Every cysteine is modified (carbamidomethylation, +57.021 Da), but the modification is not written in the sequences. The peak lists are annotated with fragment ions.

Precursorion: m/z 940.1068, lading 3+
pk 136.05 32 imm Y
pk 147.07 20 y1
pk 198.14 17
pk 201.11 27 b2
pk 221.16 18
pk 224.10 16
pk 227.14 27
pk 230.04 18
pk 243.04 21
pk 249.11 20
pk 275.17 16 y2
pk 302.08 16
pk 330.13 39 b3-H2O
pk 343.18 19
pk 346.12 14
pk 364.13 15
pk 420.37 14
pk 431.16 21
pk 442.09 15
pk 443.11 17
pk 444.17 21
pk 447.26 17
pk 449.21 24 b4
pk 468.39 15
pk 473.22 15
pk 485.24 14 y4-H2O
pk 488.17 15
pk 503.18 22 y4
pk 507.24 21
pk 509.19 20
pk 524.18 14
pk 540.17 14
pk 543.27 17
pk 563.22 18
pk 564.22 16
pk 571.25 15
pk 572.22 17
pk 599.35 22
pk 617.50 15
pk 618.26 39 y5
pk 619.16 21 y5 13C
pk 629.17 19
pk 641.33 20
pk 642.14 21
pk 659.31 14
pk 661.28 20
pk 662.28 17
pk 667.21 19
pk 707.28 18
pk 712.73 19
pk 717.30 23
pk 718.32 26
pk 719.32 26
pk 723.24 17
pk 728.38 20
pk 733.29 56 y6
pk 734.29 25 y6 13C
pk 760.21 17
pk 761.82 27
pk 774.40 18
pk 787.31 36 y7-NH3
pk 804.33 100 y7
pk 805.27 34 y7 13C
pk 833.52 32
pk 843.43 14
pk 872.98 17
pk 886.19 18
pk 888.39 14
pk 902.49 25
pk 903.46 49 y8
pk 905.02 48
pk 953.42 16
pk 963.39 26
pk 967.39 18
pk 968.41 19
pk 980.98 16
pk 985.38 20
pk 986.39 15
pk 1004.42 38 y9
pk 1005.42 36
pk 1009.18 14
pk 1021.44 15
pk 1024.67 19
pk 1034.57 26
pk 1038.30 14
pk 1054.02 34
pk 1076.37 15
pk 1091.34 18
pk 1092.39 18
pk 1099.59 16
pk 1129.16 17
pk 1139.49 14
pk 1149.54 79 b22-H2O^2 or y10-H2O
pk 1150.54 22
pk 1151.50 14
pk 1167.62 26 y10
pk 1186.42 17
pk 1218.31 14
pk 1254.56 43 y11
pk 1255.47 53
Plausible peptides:
#1 VTFTPETDFAGPSTISYTVADDNNQK: 99%
Mods: none | Chemical formula: C123H184N30O46 | Theoretical neutral mass: 2817.2981 Da | Explained intensity: 32% | Bond coverage: 12 of 25 | Taxon: Trichodesmium erythraeum | Measured neutral mass: 2817.299 Da | Order not fixed by the main ion series: V1-T2, F3-T4, P5-I15

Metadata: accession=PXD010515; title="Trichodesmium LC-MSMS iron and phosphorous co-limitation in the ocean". The sample under study is from Trichodesmium erythraeum IMS101. Sample details: strain: IMS101. Protein cleavage by trypsin. Measured on Orbitrap Fusion. MS2 resolution: low (0.5 m/z tolerance).